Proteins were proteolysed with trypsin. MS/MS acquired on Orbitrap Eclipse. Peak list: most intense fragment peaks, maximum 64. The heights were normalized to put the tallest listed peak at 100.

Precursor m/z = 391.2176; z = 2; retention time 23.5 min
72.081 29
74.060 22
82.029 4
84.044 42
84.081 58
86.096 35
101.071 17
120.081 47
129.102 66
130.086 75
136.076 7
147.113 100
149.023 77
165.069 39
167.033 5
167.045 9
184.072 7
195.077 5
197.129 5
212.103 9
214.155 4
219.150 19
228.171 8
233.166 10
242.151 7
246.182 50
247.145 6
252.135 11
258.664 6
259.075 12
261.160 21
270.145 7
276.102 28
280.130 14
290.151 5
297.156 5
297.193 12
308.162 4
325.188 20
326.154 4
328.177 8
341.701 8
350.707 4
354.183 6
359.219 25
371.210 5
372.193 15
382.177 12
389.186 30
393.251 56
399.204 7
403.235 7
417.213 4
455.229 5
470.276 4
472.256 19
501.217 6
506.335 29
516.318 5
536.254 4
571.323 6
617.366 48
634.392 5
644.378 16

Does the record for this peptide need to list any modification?
Yes, specifically oxidation on M1.

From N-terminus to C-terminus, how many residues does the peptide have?
A total of 7 residues.

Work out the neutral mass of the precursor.
780.421 Da, found by subtracting 1.00728 from the m/z and multiplying the difference by 2.

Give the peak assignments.
72.081: imm V | 84.081: imm K-NH3 | 86.096: imm L/I | 120.081: imm F | 129.102: y1-H2O | 130.086: y1-NH3 | 147.113: y1 | 197.129: b2-CH4SO | 261.160: y5^2+ | 359.219: p-CH4SO^2+ | 399.204: b4-H2O | 417.213: b4 | 571.323: b6-CH4SO | 617.366: y6-NH3 | 634.392: y6

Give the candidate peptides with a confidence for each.
M(+15.99)LVGAFK - 0.98

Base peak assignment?
The m/z 147.113 peak is y1, meaning the last residue (K), charge 1+.